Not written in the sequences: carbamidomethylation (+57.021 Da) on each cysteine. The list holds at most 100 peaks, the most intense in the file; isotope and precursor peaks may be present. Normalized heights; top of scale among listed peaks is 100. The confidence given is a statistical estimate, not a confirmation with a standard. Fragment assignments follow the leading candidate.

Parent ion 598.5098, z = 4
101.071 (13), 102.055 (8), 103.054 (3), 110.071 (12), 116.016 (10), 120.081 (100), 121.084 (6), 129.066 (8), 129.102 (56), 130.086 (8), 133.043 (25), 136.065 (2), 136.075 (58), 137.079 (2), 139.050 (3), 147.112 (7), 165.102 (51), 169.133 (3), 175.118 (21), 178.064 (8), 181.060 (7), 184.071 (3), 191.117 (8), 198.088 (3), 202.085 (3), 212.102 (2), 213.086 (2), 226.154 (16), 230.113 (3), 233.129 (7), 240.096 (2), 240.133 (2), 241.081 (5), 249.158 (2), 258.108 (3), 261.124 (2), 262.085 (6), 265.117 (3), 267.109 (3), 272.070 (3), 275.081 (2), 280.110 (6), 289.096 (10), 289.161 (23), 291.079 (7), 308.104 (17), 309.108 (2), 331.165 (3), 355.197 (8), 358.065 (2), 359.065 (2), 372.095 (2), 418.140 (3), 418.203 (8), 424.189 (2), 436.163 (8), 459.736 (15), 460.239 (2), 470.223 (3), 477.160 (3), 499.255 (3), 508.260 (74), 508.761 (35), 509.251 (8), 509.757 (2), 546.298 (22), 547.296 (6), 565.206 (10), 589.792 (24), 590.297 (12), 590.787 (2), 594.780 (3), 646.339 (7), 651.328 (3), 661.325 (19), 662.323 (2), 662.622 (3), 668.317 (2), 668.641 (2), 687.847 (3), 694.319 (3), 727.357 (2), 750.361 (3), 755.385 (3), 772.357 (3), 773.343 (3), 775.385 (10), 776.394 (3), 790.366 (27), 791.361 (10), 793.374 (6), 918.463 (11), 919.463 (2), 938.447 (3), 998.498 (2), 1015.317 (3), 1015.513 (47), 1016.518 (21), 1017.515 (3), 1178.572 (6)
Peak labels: y1+ +R (175.12); y2+ +N (289.16); y3+ +E (418.20); y4+ +K (546.30); y5+ +D (661.33); y5++ (331.17); y6+ +E (790.37); y7+ +K (918.46); y7++ (459.74); y8+ +P (1015.51); y8++ (508.26); y9+ +Y (1178.57); y9++ (589.79); y10++ +L (646.34); b2+ +FC (308.10); b3+ +Q (436.16); b4+ +E (565.21); y6-H2O+ (772.36); y6-NH3+ (773.34); y8-H2O++ (499.26); a2+ (280.11); internal PK (226.15); internal QE-CO (230.11); internal M(+15.99)L-CO (233.13); internal QE-H2O (240.10); internal QE (258.11); internal M(+15.99)L (261.12); internal NM(+15.99) (262.09); internal CN (275.08); internal CQ (289.10); internal PKE (355.20); internal CQE (418.14); internal M(+15.99)LY (424.19); internal PKED (470.22); internal PKEDKE (727.36); immonium Q (101.07); immonium E (102.06); immonium F (120.08); immonium C(cam) (133.04); immonium Y (136.08); immonium F M+1 (121.08); immonium Y M+1 (137.08); b2+ M+1 (309.11); y7++ M+1 (460.24); y8++ M+1 (508.76); y4+ M+1 (547.30); y9++ M+1 (590.30); y5+ M+1 (662.32); y7+ M+1 (919.46); y8+ M+1 (1016.52); y8+ M+2 (1017.52)
Best candidate: FCQECNNM(+15.99)LYPKEDKENR - near certain
Mods: oxidation on M8; Chemical formula: C98H151N29O35S3; Calculated monoisotopic mass: 2390.0090 Da; Error: +0.5 ppm; Organism: Homo sapiens; Precursor neutral mass: 2390.010 Da; Order taken from the database: F1-C2, C5-M8

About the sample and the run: Sample origin: Homo sapiens. Conditions of this sample: strain: primary human umbilical vein endothelial cells (HUVEC); material: cells; extract: nuclear protein fraction; treatment: untreated control; method: Q Exactive, data-dependent label-free. Digestion of the proteins employed trypsin. MS/MS fragmentation: HCD.